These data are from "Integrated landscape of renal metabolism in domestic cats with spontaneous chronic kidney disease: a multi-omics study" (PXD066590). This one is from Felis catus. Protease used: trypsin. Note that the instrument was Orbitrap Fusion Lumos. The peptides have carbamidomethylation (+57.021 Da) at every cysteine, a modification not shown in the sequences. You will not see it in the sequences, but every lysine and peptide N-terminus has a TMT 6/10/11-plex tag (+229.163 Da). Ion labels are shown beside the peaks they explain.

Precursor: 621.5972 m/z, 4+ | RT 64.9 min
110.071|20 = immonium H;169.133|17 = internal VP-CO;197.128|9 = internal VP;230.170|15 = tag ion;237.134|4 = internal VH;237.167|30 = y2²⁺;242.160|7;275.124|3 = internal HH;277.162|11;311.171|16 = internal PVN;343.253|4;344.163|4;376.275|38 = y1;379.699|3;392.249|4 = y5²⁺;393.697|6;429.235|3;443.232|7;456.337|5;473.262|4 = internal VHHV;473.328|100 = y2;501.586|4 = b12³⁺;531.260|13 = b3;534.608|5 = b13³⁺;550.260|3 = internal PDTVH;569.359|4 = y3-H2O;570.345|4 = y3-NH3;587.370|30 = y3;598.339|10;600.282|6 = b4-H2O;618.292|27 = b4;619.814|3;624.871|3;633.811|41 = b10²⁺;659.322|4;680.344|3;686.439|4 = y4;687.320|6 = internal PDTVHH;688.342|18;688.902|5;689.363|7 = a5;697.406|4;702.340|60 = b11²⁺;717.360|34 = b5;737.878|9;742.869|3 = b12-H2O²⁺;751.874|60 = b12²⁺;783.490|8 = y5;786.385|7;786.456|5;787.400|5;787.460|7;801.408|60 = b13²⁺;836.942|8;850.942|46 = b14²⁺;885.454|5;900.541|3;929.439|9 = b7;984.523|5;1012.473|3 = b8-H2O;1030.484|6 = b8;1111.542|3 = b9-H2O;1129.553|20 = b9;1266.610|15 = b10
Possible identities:
1. GEDSVPDTVHHVVVPVNPK - very high
Elemental formula: C105[13C]8H181N27[15N]2O33
Monoisotopic mass: 2482.3586 Da
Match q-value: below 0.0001
Protein: ATP-dependent RNA helicase (DDX1, A0ABI7X6H9)
Taxon: Felis catus
Precursor neutral mass: 2482.360 Da